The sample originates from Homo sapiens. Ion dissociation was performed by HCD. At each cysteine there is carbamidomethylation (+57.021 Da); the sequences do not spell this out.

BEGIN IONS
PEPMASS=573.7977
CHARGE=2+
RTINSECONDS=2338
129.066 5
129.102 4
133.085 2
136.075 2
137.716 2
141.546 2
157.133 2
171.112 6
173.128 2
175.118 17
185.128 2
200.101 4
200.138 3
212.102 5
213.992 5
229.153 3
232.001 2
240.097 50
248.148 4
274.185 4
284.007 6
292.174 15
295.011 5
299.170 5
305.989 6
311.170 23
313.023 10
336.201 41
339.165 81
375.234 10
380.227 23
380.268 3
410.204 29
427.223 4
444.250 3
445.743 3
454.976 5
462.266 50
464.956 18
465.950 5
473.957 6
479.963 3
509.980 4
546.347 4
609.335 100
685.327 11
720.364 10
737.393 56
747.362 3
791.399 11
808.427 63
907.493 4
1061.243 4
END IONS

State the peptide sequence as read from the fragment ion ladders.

The precursor appears at m/z 573.7977 with charge 2+; its neutral mass is 1145.581 Da.

Reading from the C-terminal end, the y series starts at water plus a proton (19.018):
y1 175.118: +156.100 = R
y2 274.185: +99.067 = V
y3 375.234: +101.049 = T
y4 462.266: +87.032 = S
y5 609.335: +147.069 = F
y6 737.393: +128.058 = Q
y7 808.427: +71.034 = A
y8 907.493: +99.066 = V
Last y ion to MH+: 239.10 = a stretch that the mass alone does not identify

b ladder (N-terminus first), start = proton (1.007):
b ion 240.097: +239.090 = a stretch that the mass alone does not identify
b ion 339.165: +99.068 = V
b ion 410.204: +71.039 = A
b ion 685.327: +275.123 = a gap (could be F + Q, or K + M(+15.99), in either order)

What the steps support is [gap 239.090]VAQFSTVR; they leave the rest open.

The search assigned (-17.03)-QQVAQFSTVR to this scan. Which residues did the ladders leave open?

- (-17.03)-QQ: calculated 239.091, observed 239.090
Its calculated mass is 1145.583 Da, and the precursor gives 1145.581.

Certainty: 99%
Matched peaks: 609.335 y5+, 339.165 b3+, 808.427 y7+, 737.393 y6+, 240.097 b2+, 462.266 y4+, 410.204 b4+, 311.170 a3+, 175.118 y1+, 791.399 y7-NH3+, 685.327 b6+, 720.364 y6-NH3+, 375.234 y3+, 171.112 int. VA, 299.170 int. QVA, 212.102 a2+, 907.493 y8+, 274.185 y2+, 200.101 int. AQ, 445.743 y8-NH3++, 444.250 y4-H2O+